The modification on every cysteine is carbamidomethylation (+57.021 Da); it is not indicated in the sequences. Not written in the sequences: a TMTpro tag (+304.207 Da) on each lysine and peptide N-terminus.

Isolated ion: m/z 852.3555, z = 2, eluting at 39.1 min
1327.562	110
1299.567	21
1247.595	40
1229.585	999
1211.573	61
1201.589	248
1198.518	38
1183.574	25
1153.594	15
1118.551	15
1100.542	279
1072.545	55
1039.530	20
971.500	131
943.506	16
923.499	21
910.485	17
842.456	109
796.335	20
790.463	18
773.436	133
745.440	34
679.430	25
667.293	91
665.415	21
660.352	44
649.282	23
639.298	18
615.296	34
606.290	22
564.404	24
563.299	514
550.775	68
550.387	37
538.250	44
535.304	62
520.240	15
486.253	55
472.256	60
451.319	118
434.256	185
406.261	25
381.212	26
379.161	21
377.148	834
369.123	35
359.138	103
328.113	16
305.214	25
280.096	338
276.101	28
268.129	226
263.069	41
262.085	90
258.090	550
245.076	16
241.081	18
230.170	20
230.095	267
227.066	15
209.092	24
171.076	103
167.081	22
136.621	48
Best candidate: EEPLS[Phospho]EEEPCT [99%]
Theoretical neutral mass: 1702.6970 Da | Matched intensity: 72% | From protein: Nucleolar protein 58 (NOP58, Q9Y2X3) | Protein's organism: Homo sapiens | Peptide ends: one end was not made by the enzyme
Assignments:
230.095,PC-CO internal
258.090,PC internal
262.085,y2-H2O
280.096,y2
305.214,whole tag
359.138,y3-H2O
377.148,y3
406.261,a1
434.256,b1
535.304,a2
563.299,b2
660.352,b3
745.440,a4
773.436,b4
842.456,b5-H3PO4
971.500,b6-H3PO4
1100.542,b7-H3PO4
1198.518,b7
1229.585,b8-H3PO4
1299.567,a8
1327.562,b8

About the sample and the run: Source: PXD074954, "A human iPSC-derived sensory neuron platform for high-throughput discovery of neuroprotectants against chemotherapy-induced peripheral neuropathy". The sample analysed here came from Homo sapiens. Sample conditions: run type: fraction series; extract: Fe-NTA phosphopeptide enrichment; fraction: 5. Cleaved with trypsin. Mass spectrometer: Orbitrap Ascend. Fragmentation method: HCD.